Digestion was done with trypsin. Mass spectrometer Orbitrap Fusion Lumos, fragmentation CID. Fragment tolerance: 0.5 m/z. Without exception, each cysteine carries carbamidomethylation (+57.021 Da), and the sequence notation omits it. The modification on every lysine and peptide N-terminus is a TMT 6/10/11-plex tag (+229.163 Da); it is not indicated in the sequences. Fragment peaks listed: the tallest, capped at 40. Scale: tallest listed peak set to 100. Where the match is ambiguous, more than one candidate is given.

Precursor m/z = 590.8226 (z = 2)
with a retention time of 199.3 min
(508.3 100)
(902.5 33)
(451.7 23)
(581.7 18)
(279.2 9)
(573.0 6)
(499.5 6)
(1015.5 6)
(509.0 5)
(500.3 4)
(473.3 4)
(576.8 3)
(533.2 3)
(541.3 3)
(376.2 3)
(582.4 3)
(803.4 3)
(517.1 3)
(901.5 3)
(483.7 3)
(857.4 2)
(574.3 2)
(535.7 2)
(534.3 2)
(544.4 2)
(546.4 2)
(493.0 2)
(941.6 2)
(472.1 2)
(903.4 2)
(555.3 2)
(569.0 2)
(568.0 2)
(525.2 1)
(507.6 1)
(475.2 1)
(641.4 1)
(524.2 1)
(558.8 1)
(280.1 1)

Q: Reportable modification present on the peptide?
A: The answer is no.

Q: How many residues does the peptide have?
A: 9 amino acid residues.

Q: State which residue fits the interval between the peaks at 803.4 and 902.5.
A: A gap of 99.1 fits valine (V), residue mass 99.1.

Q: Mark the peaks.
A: y2 +LF 279.2; b3 +NSL 544.4; b6 +GSD 803.4; b7 +V 902.5; b8 +L 1015.5; p-H2O²⁺ 581.7; b7 isotope 903.4

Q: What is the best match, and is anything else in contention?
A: NSLGSDVLF - 99%

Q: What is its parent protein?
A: 5'-3' exoribonuclease (Xrn2, A6K799), residues 677 to 685; it is shared, with other genes numbering 1.

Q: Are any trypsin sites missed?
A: It has none.